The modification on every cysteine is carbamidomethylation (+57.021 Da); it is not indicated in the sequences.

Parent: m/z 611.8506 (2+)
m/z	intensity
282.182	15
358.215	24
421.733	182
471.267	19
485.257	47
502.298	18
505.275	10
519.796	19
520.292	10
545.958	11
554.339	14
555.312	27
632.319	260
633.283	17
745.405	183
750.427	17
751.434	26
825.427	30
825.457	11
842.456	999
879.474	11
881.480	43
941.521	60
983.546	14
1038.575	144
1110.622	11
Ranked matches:
1. LAPVPLFYFR - 0.85
Formula: C63H91N13O12 | Calculated monoisotopic mass: 1221.6910 Da | Error: -3.6 ppm | Residues the ladder does not order: Y8-R10
Ions assigned: {"842.456": "y6", "632.319": "y4", "745.405": "y5", "421.733": "y6^2", "1038.575": "y8", "941.521": "y7", "485.257": "y3", "825.427": "y6-NH3", "555.312": "y9^2", "358.215": "int(PLF)", "471.267": "y7^2", "519.796": "y8^2", "282.182": "b3", "554.339": "int(PVPLF)"}

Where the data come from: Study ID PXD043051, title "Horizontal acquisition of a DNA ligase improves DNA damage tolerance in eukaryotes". The sample was prepared from Adineta vaga. Sample conditions: material: whole animal soluble protein extract. Digestion of the proteins employed trypsin. The measurements were made on timsTOF Pro.